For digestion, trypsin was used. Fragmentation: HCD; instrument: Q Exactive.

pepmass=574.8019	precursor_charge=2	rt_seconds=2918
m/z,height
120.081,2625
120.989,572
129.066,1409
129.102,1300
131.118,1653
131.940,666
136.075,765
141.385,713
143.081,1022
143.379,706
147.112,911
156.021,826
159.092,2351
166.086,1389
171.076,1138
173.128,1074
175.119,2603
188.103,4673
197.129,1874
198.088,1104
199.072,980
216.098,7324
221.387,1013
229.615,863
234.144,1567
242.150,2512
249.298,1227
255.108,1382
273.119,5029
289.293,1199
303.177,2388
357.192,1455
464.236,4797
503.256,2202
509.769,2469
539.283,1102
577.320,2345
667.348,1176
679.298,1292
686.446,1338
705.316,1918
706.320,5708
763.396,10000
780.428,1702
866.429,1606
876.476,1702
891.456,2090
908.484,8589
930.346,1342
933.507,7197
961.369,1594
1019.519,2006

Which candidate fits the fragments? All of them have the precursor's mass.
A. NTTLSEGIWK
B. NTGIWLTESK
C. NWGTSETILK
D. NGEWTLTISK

Answer: B

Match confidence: near certain
Peak assignments:
  763.396 y6
  216.098 b2
  933.507 y8
  273.119 b3
  464.236 y4
  188.103 a2
  159.092 immonium W
  577.320 y5
  876.476 y7
  234.144 y2
  357.192 int GIW
  255.108 b3-H2O
  129.102 y1-H2O
  667.348 b6-H2O
  198.088 b2-H2O
  199.072 b2-NH3
  147.112 y1